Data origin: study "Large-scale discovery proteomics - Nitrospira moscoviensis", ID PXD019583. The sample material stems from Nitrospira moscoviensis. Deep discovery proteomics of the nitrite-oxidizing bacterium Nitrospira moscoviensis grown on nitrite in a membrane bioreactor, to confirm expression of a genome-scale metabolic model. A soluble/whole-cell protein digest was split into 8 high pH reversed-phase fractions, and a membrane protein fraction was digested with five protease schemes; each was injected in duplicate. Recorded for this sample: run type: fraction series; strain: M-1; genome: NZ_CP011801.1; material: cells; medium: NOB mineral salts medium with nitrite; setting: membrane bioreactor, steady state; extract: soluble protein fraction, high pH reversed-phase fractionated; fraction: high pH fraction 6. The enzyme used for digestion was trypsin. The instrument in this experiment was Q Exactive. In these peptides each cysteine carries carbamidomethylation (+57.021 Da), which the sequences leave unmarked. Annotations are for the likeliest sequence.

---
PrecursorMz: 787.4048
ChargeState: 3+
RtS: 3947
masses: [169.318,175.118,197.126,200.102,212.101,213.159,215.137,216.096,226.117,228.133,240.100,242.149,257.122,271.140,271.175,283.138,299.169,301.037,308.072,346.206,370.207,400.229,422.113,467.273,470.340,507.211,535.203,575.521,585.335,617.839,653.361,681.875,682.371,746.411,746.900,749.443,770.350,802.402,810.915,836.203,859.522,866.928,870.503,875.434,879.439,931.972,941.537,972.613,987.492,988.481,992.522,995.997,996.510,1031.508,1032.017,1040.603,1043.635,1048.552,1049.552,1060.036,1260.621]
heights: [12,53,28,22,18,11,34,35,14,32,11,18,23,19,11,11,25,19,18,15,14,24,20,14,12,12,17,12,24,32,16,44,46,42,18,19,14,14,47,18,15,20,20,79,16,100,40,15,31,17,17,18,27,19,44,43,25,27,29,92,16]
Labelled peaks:
175.12 y1+
400.23 y3+
617.84 y11++
653.36 y12++
681.88 y13++
810.92 y15++
875.43 y16++
931.97 y17++
996.00 y18++
1031.51 y19++
1060.04 y20++
242.15 b3+
299.17 b4+
370.21 b5+
749.44 y6-NH3+
802.40 y15-NH3++
866.93 y16-NH3++
987.49 y18-NH3++
271.18 a4+
200.10 internal AQ
226.12 internal PQ
228.13 internal AVG
257.12 internal GAQ
283.14 internal GAGP
682.37 y13++ isotope
1032.02 y19++ isotope
Potential peptides:
1. AAVGAQLEEEGAGPAGWPLRPQR 99%
Chemical formula: C103H162N32O32; Calculated mass: 2359.2033 Da; Error: -4.5 ppm; Matched intensity: 54%; Protein: Thiamine pyrophosphate enzyme, central domain family (NITMOv2_4047, A0A0K2GHN4); Residues: 341-363; Species: Nitrospira moscoviensis; Precursor neutral mass: 2359.193 Da